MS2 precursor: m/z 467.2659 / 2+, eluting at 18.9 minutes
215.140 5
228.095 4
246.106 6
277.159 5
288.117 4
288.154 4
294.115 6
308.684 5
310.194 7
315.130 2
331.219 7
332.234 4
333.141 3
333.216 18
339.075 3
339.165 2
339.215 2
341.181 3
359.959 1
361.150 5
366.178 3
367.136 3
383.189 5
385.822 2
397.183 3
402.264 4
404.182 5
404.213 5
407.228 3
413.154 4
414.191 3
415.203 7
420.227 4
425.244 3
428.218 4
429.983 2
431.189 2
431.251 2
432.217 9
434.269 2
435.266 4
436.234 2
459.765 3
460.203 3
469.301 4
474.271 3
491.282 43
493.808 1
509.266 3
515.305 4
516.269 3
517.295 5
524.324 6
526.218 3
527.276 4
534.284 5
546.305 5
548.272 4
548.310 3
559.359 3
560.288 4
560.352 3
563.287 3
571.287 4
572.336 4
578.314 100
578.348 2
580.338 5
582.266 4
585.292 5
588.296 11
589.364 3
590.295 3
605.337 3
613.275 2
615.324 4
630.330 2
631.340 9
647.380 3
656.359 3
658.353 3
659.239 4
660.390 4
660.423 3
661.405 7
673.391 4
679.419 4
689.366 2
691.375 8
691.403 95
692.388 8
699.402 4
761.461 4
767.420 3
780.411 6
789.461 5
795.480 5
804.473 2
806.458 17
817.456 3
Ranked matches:
#1 EILSGTSVK (99%)
PTMs: none; Molecular formula: C40H72N10O15; Backbone bonds with an ion: 6 of 8; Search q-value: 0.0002; Species: Brucella abortus; Residues the ladder does not order: S7-K9
Interpreted peaks: y3 (333.216), y4 (434.269), y5 (491.282), y6 (578.314), y7 (691.403), y8 (804.473), y7-H2O (673.391), b4-H2O (425.244), a2 (215.140), int. TSV (288.154), int. SGTS (333.141)

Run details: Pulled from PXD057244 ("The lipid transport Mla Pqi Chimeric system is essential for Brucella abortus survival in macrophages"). The sample material stems from Brucella abortus. Cleavage enzyme: trypsin. Instrument for these spectra: timsTOF Pro.